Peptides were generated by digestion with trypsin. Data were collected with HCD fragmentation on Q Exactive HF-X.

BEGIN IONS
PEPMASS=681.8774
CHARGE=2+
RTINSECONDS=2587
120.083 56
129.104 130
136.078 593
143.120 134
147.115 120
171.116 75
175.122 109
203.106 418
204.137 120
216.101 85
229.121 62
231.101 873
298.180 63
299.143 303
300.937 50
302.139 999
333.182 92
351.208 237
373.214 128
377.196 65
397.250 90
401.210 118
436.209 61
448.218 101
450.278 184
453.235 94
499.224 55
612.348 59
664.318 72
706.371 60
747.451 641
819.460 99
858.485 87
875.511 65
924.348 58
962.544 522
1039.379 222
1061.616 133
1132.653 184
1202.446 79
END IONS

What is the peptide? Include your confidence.
1. TEAVSQPTVVFGK [99%]

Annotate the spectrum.
120.083 -> imm F; 129.104 -> y1-H2O; 143.120 -> int(AV-CO); 147.115 -> y1; 171.116 -> int(AV); 203.106 -> a2; 204.137 -> y2; 216.101 -> int(SQ); 231.101 -> b2; 298.180 -> int(PTV); 302.139 -> b3; 351.208 -> y3; 373.214 -> a4; 397.250 -> int(PTVV); 401.210 -> b4; 450.278 -> y4; 747.451 -> y7; 858.485 -> y8-NH3; 875.511 -> y8; 962.544 -> y9; 1061.616 -> y10; 1132.653 -> y11

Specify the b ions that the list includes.
b2, b3 and b4.